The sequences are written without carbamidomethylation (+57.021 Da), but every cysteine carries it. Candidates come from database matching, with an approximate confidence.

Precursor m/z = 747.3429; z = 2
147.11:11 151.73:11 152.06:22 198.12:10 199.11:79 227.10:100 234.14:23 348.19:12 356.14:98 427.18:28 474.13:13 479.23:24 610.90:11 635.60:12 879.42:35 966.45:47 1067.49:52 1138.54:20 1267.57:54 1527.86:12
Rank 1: PEEATSAVTEMNSK
Confidence in the match: 0.99
Mods: none
Molecular formula: C60H100N16O26S
Explained intensity: 86%
Matched peaks:
147.11 11 y(1)+
151.73 11 ?
152.06 22 ?
198.12 10 ?
199.11 79 a(2)+
227.10 100 b(2)+
234.14 23 y(2)+
348.19 12 y(3)+
356.14 98 b(3)+
427.18 28 b(4)+
474.13 13 ?
479.23 24 y(4)+
610.90 11 ?
635.60 12 ?
879.42 35 y(8)+
966.45 47 y(9)+
1067.49 52 y(10)+
1138.54 20 y(11)+
1267.57 54 y(12)+
1527.86 12 ?

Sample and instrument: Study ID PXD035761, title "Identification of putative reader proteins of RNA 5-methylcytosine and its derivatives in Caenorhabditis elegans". The sample was prepared from Caenorhabditis elegans. Sample conditions: material: whole worm lysate, RNA bait pulldown; time: gravid adult; medium: NGM plates with E. coli HB101. The digest was prepared with trypsin. The mass spectrometer was Q Exactive. Peaks come from MaxQuant's processed lists, in which most multiply charged fragments are given as 1+.